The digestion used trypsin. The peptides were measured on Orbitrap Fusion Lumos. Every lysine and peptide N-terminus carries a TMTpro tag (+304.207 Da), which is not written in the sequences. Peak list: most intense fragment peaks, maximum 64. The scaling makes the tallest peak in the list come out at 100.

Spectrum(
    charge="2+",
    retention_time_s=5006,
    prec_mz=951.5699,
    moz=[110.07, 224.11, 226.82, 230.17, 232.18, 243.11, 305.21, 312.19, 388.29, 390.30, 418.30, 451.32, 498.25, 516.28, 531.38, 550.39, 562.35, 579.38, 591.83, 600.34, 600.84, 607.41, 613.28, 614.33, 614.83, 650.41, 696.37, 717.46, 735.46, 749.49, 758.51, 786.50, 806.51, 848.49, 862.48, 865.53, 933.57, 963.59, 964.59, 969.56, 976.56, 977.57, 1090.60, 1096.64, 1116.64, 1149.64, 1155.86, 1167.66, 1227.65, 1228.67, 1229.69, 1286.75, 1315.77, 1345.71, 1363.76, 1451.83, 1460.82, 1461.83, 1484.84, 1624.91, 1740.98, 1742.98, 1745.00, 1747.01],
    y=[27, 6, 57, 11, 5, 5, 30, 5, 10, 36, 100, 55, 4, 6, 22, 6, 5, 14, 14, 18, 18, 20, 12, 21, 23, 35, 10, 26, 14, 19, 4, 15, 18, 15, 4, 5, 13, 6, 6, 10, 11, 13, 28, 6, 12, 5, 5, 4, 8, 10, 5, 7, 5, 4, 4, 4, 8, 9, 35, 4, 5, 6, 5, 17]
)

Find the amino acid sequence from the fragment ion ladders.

Charge 2+ and m/z 951.5699 put the neutral mass of the precursor at 1901.125 Da.

We read the y series from the C-terminus, starting from water plus a proton (19.018):
y1 451.32: +432.30 = K(+304.21)
y2 550.39: +99.07 = V
y3 607.41: +57.02 = G
y4 735.46: +128.05 = Q
y5 806.51: +71.05 = A
y6 969.56: +163.05 = Y
y7 1116.64: +147.08 = F
y9 1286.75: +170.11 = a gap that fits A + V, or G + L/I (order open)
y11 1484.84: +198.09 = a gap that fits P + T (order open)
Between the last y ion and the whole peptide (MH+): 417.29 = L/I with the terminal +304.21

b ions: N-terminus first, starting mass one proton (1.007):
b1 418.30: +417.29 = L/I with the terminal +304.21
b? 786.50: +368.20 = a gap (residues unknown)
b? 933.57: +147.07 = F
b? 1096.64: +163.07 = Y
b? 1167.66: +71.02 = A

That gives L(198.09 Da)(170.11 Da)FYAQGVK; these steps do not settle the rest. L = Leu or Ile.

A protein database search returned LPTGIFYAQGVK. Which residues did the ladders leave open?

198.09 = PT (calculated 198.100)
170.11 = GI (calculated 170.106)
Total: 1901.127 Da calculated, 1901.125 Da from the precursor.

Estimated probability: 0.99
Annotation:
| m/z | ion |
|---|---|
| 305.21 | cleaved tag |
| 390.30 | a1 |
| 418.30 | b1 |
| 451.32 | y1 |
| 516.28 | internal PTGIF |
| 550.39 | y2 |
| 607.41 | y3 |
| 717.46 | y4-H2O |
| 735.46 | y4 |
| 758.51 | a5 |
| 786.50 | b5 |
| 806.51 | y5 |
| 933.57 | b6 |
| 969.56 | y6 |
| 1096.64 | b7 |
| 1116.64 | y7 |
| 1167.66 | b8 |
| 1286.75 | y9 |
| 1451.83 | b11 |
| 1484.84 | y11 |